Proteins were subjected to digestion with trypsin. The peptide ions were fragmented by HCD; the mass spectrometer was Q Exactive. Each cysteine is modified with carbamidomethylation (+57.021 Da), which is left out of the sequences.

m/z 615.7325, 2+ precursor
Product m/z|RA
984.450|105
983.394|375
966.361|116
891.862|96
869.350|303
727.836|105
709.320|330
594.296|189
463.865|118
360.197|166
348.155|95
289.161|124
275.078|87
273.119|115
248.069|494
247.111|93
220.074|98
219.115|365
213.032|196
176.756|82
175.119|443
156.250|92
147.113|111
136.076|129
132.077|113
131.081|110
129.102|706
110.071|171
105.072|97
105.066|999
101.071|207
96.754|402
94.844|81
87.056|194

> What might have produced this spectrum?
1) SCNCDSFANR, 99%

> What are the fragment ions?
175.119: y1+
289.161: y2+
360.197: y3+
594.296: y5+
709.320: y6+
869.350: y7+
983.394: y8+
248.069: b2+
966.361: y8-NH3+
220.074: a2+
87.056: immonium N

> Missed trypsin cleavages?
No site was missed.

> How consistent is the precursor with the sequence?
Since the calculated m/z is 615.7350, the error works out to -4.0 ppm.